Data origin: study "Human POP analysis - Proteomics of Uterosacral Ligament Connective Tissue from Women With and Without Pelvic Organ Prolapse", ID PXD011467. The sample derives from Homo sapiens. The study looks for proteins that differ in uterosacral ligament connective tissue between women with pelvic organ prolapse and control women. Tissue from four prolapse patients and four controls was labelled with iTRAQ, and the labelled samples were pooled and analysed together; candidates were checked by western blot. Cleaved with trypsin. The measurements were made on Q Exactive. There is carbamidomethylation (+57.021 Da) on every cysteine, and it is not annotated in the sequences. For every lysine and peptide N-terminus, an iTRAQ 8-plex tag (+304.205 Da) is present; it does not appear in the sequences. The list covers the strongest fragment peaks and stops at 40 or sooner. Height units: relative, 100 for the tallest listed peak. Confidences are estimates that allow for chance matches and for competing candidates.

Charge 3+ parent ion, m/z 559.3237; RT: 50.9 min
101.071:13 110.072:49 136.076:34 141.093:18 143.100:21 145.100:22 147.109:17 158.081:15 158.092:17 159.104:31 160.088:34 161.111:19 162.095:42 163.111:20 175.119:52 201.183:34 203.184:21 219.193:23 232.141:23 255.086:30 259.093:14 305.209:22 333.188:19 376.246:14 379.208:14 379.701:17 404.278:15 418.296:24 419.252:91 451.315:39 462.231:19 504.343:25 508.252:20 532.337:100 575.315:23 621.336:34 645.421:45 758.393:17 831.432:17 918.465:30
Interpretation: NLLLSGAQLEASR
Confidence: confident, 99%
Molecular formula: C65[13C]7H126N21[15N]O23; Theoretical neutral mass: 1674.9571 Da; Explained intensity: 40%; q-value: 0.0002; Organism: Homo sapiens; Neutral mass: 1674.949 Da; Order not shown by the fragments: G6-Q8, A11-S12
Fragment assignments:
101.071 → Q immonium
158.092 → y1-NH3
175.119 → y1
333.188 → y3
419.252 → b1
462.231 → y4
504.343 → a2
532.337 → b2
575.315 → y5
645.421 → b3
831.432 → y8
918.465 → y9